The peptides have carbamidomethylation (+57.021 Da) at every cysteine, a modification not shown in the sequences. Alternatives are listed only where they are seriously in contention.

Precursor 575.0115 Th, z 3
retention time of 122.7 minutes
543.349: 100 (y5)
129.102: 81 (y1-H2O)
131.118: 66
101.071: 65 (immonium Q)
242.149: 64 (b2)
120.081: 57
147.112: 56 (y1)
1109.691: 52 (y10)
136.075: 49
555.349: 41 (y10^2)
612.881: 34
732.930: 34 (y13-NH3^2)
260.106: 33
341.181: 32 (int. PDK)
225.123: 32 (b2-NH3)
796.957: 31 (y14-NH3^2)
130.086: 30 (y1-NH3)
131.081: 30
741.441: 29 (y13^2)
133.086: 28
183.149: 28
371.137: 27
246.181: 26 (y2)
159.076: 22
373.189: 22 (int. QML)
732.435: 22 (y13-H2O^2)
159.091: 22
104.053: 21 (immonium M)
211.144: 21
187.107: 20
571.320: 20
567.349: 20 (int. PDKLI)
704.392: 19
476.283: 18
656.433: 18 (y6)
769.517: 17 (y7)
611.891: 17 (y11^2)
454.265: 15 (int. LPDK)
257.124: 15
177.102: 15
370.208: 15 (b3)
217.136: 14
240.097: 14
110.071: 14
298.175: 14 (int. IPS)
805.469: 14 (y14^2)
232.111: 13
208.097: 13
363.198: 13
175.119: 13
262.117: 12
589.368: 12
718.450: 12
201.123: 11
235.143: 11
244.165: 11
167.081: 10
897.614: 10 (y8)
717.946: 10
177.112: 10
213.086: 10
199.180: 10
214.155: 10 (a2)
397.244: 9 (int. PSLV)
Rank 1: IQQMLPDKLIPSLVK
How sure: almost certain, 99%
Mods: none | Chemical formula: C79H139N19O21S | Theoretical neutral mass: 1722.0114 Da | Mass error: +0.8 ppm | Cleavages seen: 11 of 14 | Source protein: REST corepressor 2 (RCOR2, Q8IZ40) | Residues the ladder does not order: P6-D7, P11-L13

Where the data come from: Sampled organism(s): Homo sapiens. Conditions of this sample: method: strong cation exchange fractionation; extract: strong cation exchange peptide fraction; fraction: SCX fraction X. The digest was prepared with trypsin. Ions fragmented via HCD.